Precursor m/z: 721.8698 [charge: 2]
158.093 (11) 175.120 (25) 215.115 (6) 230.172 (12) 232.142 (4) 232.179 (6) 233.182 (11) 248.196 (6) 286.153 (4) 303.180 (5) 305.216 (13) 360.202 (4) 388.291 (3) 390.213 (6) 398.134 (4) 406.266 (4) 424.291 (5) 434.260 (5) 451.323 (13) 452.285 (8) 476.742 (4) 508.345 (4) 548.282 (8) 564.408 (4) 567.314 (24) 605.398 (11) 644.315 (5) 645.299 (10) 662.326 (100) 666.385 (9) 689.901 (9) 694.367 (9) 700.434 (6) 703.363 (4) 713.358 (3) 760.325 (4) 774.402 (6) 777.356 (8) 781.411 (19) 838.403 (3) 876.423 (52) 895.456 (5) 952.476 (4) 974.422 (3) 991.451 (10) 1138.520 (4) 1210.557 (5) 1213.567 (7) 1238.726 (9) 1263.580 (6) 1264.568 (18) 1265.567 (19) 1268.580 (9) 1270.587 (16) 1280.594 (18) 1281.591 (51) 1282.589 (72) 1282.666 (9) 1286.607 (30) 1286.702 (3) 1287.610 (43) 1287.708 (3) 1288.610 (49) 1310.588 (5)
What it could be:
- (tmtpro)-FDVDNGTSAGR, probability 99%
Mods: a TMTpro tag on the N-terminus; Monoisotopic mass: 1441.7122 Da; Precursor mass error: +8.9 ppm; Explained intensity: 41%; Bonds covered: 10 of 10; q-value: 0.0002; From protein: 3',5'-cyclic-AMP phosphodiesterase 4D (Pde4d, Q01063); Residues: 92-102; Organism: Mus musculus; Precursor neutral mass: 1441.725 Da
Fragment ions:
158.093 (11)(y1-17) 175.120 (25)(y1) 215.115 (6)(y2-17) 230.172 (12)(?) 232.142 (4)(y2) 232.179 (6)(?) 233.182 (11)(?) 248.196 (6)(?) 286.153 (4)(y3-17) 303.180 (5)(y3) 305.216 (13)(cleaved tag) 360.202 (4)(?) 388.291 (3)(?) 390.213 (6)(y4) 398.134 (4)(?) 406.266 (4)(?) 424.291 (5)(a1) 434.260 (5)(?) 451.323 (13)(?) 452.285 (8)(b1) 476.742 (4)(?) 508.345 (4)(?) 548.282 (8)(y6) 564.408 (4)(?) 567.314 (24)(b2) 605.398 (11)(?) 644.315 (5)(y7-18) 645.299 (10)(y7-17) 662.326 (100)(y7) 666.385 (9)(b3) 689.901 (9)(?) 694.367 (9)(?) 700.434 (6)(?) 703.363 (4)(?) 713.358 (3)(parent-17^2+) 760.325 (4)(y8-17) 774.402 (6)(?) 777.356 (8)(y8) 781.411 (19)(b4) 838.403 (3)(?) 876.423 (52)(y9) 895.456 (5)(b5) 952.476 (4)(b6) 974.422 (3)(y10-17) 991.451 (10)(y10) 1138.520 (4)(?) 1210.557 (5)(?) 1213.567 (7)(?) 1238.726 (9)(?) 1263.580 (6)(?) 1264.568 (18)(?) 1265.567 (19)(?) 1268.580 (9)(?) 1270.587 (16)(?) 1280.594 (18)(?) 1281.591 (51)(?) 1282.589 (72)(?) 1282.666 (9)(?) 1286.607 (30)(?) 1286.702 (3)(?) 1287.610 (43)(?) 1287.708 (3)(?) 1288.610 (49)(?) 1310.588 (5)(?)

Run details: The sample material stems from Mus musculus. Conditions of this sample: run type: fraction series; material: cerebellum; fraction: 54. Peptides were produced with trypsin as the protease. For these measurements the instrument was Orbitrap Exploris 480 and fragmentation was done by HCD.